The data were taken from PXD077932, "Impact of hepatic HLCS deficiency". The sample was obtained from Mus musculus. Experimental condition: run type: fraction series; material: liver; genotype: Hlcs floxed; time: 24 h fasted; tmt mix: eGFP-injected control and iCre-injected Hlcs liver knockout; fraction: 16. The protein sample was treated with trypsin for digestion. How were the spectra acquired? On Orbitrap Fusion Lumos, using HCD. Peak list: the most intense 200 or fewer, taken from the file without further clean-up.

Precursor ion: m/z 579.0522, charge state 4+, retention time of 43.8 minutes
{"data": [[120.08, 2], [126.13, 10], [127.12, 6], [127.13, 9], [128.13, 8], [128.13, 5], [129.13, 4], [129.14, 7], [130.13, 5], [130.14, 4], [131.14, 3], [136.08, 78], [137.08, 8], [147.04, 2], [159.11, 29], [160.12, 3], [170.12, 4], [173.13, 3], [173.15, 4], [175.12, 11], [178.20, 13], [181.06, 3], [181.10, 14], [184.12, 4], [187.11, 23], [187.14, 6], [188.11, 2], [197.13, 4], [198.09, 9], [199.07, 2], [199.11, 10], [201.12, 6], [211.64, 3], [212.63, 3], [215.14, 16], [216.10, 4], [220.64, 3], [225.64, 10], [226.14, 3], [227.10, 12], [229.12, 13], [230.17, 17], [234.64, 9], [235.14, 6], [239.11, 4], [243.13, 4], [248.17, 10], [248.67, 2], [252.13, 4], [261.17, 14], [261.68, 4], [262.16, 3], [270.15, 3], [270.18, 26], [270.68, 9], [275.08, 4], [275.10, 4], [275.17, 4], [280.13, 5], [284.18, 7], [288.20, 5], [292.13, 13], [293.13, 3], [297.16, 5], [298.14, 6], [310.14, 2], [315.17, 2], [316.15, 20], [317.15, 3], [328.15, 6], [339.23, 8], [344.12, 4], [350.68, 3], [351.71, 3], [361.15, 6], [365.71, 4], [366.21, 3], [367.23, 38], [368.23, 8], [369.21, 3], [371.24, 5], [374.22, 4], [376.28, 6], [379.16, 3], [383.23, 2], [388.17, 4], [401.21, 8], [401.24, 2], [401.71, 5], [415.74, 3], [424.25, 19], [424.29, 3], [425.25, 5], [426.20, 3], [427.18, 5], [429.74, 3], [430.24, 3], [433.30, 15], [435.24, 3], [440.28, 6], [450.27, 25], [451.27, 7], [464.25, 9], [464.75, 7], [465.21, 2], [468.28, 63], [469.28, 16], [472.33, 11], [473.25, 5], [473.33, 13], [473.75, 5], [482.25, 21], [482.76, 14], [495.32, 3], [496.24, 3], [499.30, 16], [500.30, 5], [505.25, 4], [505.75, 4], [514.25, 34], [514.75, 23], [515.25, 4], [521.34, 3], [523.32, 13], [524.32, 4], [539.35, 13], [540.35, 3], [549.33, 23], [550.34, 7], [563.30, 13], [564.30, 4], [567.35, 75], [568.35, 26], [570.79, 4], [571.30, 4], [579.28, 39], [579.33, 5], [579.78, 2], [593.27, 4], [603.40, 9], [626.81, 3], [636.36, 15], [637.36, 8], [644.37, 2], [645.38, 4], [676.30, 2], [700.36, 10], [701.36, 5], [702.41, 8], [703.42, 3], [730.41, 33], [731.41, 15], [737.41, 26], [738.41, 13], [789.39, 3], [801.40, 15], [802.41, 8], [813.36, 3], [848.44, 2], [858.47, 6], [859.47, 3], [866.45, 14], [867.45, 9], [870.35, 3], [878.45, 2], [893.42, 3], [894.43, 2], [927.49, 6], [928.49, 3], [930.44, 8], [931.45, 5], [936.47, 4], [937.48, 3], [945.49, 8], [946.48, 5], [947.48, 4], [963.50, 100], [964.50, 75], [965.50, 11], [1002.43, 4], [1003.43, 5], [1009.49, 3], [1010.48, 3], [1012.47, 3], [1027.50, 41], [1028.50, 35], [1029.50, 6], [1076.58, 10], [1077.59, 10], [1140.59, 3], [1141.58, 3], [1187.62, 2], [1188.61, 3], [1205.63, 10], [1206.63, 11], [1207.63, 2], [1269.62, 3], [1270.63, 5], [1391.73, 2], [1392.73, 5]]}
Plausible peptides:
1. [TMT6plex]-HTVYQSVELPETHQM[Oxidation]LR	high, 99%
Formula: C98[13C]4H162N27[15N]O31S | Mass error: +0.5 ppm | Share of listed intensity explained: 79% | Species: Mus musculus | Measured neutral mass: 2312.180 Da
Peak labels:
ion	m/z
reporter	126.13
reporter	127.12
reporter	127.13
reporter	128.13
reporter	128.13
reporter	129.13
reporter	129.14
reporter	130.13
reporter	130.14
reporter	131.14
Imm-Y	136.08
Imm-Y M+1	137.08
internal-SV-CO	159.11
internal-SV-CO M+1	160.12
internal-TV-CO	173.13
y1+	175.12
b1++	184.12
internal-SV	187.11
internal-SV M+1	188.11
internal-QS-H2O	198.09
internal-PE-CO	199.11
internal-TV	201.12
internal-EL-CO	215.14
internal-QS	216.10
b2-H2O++	225.64
b2-H2O++ M+1	226.14
internal-PE	227.10
internal-VE	229.12
cleaved tag	230.17
b2++	234.64
internal-TH	239.11
internal-EL	243.13
b3-H2O++	275.17
b3++	284.18
y2+	288.20
internal-YQ	292.13
internal-YQ M+1	293.13
internal-QSV-H2O	297.16
internal-SVE-H2O	298.14
internal-PET-H2O	310.14
internal-QSV	315.17
internal-SVE	316.15
internal-SVE M+1	317.15
internal-PET	328.15
a1+	339.23
y5++	350.68
internal-YQS-H2O	361.15
b4++	365.71
b4++ M+1	366.21
b1+	367.23
b1+ M+1	368.23
y6-CH4SO++	369.21
y3-CH4SO+	371.24
internal-YQS	379.16
y6++	401.21
y6++ M+1	401.71
b5++	429.74
b5++ M+1	430.24
y3+	435.24
a2+	440.28
b2-H2O+	450.27
b2-H2O+ M+1	451.27
b6-H2O++	464.25
b6-H2O++ M+1	464.75
internal-PETH	465.21
b2+	468.28
b2+ M+1	469.28
b6++	473.25
b6++ M+1	473.75
y8-CH4SO++	482.25
y8-CH4SO++ M+1	482.76
y4-CH4SO+	499.30
y4-CH4SO+ M+1	500.30
y8-H2O++	505.25
y8-H2O++ M+1	505.75
y8++	514.25
y8++ M+1	514.75
y8++ M+2	515.25
a3+	539.35
a3+ M+1	540.35
b3-H2O+	549.33
b3-H2O+ M+1	550.34
y4+	563.30
y4+ M+1	564.30
b3+	567.35
b3+ M+1	568.35
y9++	570.79
y9++ M+1	571.30
internal-PETHQ	593.27
y5-CH4SO+	636.36
y5-CH4SO+ M+1	637.36
y5+	700.36
y5+ M+1	701.36
a4+	702.41
a4+ M+1	703.42
b4+	730.41
b4+ M+1	731.41
y6-CH4SO+	737.41
y6-CH4SO+ M+1	738.41
y6+	801.40
y6+ M+1	802.41
b5+	858.47
b5+ M+1	859.47
y7-CH4SO+	866.45
y7-CH4SO+ M+1	867.45
b6-H2O+	927.49
b6-H2O+ M+1	928.49
y7+	930.44
y7+ M+1	931.45
b6+	945.49
y8-CH4SO+	963.50
y8-CH4SO+ M+1	964.50
y8-CH4SO+ M+2	965.50
y8-H2O+	1009.49
y8-NH3+	1010.48
y8+	1027.50
y8+ M+1	1028.50
y8+ M+2	1029.50
y9-CH4SO+	1076.58
y9-CH4SO+ M+1	1077.59
y9+	1140.59
y9+ M+1	1141.58
y10-CH4SO+	1205.63
y10-CH4SO+ M+1	1206.63
y10-CH4SO+ M+2	1207.63
y10+	1269.62
y12-CH4SO+	1391.73